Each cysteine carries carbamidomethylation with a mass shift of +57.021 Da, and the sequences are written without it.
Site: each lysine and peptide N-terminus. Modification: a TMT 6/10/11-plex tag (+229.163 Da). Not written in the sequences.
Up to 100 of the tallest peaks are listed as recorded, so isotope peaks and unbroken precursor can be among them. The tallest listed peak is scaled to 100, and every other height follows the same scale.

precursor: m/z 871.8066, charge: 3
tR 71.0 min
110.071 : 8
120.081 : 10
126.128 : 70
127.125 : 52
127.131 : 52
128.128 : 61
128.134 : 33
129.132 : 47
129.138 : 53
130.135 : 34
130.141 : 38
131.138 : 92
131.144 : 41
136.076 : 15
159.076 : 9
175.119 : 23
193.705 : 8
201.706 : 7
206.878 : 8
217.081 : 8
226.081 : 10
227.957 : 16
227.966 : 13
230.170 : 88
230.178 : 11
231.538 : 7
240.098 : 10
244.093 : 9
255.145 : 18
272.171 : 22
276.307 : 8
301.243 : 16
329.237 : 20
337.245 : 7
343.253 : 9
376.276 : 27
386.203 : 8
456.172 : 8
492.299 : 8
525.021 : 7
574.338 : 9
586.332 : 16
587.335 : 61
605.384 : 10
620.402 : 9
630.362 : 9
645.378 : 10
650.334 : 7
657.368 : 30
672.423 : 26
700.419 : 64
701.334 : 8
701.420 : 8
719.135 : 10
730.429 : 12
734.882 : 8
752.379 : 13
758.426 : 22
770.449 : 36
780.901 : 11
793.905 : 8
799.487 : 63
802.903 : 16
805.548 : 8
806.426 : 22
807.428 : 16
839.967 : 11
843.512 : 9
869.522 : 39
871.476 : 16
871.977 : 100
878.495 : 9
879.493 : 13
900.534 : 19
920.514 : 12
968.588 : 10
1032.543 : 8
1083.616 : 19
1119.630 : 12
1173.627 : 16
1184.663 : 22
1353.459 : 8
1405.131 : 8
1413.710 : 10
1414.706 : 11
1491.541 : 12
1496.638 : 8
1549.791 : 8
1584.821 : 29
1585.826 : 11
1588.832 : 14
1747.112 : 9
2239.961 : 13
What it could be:
* SVGNIVTGTDQQTDVVIASGGLPR | 98%
Molecular formula: C108[13C]4H190N31[15N]O39
Error: +0.3 ppm
Matched intensity: 59%
Bonds covered: 14 of 23
Neutral mass: 2612.398 Da
Stretches of unproven order: S1-N4, G8-D10, S19-L22
Identified fragments: 126.13: tag reporter, 127.13: tag reporter, 127.13: tag reporter, 128.13: tag reporter, 128.13: tag reporter, 129.13: tag reporter, 129.14: tag reporter, 130.14: tag reporter, 130.14: tag reporter, 131.14: tag reporter, 131.14: tag reporter, 175.12: y1, 230.17: intact tag, 255.15: y2-17, 272.17: y2, 586.33: y6, 587.34: b4, 657.37: y7, 672.42: a5, 700.42: b5, 701.42: b5 13C, 770.45: y8, 799.49: b6, 869.52: y9, 900.53: b7, 968.59: y10, 1083.62: y11, 1173.63: b10, 1184.66: y12

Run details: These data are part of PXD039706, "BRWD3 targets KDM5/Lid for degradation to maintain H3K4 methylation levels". The sample is from Drosophila melanogaster. Recorded for this sample: material: embryos; time: 18-24 h after egg laying; extract: anti-HA immunoprecipitation; mixed conditions: BRWD3-HA IP and Oregon-R control IP, 3 replicates each. Protein digestion was performed with trypsin. Instrument: Orbitrap Fusion; fragmentation: HCD.